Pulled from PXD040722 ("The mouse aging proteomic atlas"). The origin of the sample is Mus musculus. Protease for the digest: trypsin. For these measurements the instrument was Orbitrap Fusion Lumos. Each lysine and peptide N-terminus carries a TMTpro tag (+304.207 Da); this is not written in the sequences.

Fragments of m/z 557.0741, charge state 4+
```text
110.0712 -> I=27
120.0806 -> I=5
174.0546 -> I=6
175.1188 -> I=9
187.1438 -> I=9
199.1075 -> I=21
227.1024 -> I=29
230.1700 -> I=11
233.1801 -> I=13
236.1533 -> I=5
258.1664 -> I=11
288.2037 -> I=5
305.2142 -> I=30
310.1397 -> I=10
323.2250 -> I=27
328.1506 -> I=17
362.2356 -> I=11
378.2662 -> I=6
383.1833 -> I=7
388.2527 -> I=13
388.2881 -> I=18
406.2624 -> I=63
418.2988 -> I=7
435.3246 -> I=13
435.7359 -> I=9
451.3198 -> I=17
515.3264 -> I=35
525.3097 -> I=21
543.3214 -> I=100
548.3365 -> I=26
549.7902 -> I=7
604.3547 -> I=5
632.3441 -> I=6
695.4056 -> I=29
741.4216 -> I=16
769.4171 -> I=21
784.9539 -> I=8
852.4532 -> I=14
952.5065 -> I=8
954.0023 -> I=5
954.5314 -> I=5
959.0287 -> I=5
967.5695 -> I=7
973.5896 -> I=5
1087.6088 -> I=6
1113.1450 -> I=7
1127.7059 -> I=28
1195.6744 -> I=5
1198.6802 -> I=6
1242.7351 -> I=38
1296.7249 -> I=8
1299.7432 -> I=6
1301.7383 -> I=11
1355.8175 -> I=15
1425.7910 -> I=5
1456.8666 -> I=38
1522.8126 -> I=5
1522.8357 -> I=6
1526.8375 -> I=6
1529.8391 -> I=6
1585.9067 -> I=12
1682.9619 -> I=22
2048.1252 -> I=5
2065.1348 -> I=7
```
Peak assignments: y1 +K (451.3198) | y2 +D(-h2o) (548.3365) | y3 +F (695.4056) | y4 +K (1127.7059) | y5 +D (1242.7351) | y6 +L (1355.8175) | y7 +T (1456.8666) | y8 +E (1585.9067) | y9 +P (1682.9619) | b1 +T (406.2624) | b2 +H (543.3214) | b4 +PE (769.4171) | b5^2 +T (435.7359) | b7^2 +LD (549.7902) | b2-H2O (525.3097) | b5-H2O (852.4532) | a1 (378.2662) | a2 (515.3264) | a4 (741.4216) | prec^2 (1113.1450) | internal PE-CO (199.1075) | internal PE (227.1024) | internal PET-H2O (310.1397) | internal PET (328.1506) | immonium H (110.0712) | immonium F (120.0806) | tag ion (305.2142)
Best match: THPETLDKFD(-h2o)K, probability 90%
Modifications: dehydration on D10
Elemental formula: C83[13C]21H164N18[15N]6O28
Mass error: -0.0 ppm
Intensity explained: 69%
Bonds covered: 10 of 10
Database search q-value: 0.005
Source protein: Myoglobin (Mb, P04247)
Taxon: Mus musculus